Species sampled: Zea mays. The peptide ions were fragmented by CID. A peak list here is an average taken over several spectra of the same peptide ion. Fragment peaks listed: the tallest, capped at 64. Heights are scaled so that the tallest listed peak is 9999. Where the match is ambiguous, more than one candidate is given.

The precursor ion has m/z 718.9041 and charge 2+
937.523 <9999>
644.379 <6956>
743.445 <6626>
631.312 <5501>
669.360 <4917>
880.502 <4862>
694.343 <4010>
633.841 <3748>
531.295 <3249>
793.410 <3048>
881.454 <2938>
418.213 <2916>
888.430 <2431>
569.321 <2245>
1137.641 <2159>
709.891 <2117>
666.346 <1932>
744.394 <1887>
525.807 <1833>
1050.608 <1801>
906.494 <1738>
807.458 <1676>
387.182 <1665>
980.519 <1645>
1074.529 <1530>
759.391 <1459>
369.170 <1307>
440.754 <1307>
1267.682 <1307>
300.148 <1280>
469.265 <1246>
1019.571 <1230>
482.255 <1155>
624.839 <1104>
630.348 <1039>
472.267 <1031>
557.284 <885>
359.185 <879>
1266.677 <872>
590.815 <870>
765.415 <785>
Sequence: VAESLGHVILGWR
P(correct): 0.99
PTMs: none
Formula: C66H105N19O17
Monoisotopic mass: 1435.7936 Da
Matched intensity: 78%
Annotated peaks: 418.213 = y3+; 531.295 = y4+; 644.379 = y5+; 743.445 = y6+; 880.502 = y7+; 440.754 = y7++; 937.523 = y8+; 469.265 = y8++; 1050.608 = y9+; 525.807 = y9++; 1137.641 = y10+; 569.321 = y10++; 1266.677 = y11+; 633.841 = y11++; 669.360 = y12++; 300.148 = b3+; 387.182 = b4+; 557.284 = b6+; 694.343 = b7+; 793.410 = b8+; 906.494 = b9+; 1019.571 = b10+; 624.839 = y11-H2O++; 369.170 = b4-H2O+; 482.255 = b5-H2O+; 359.185 = a4+; 666.346 = a7+; 765.415 = a8+; 709.891 = prec-H2O++; 1267.682 = y11+ M+1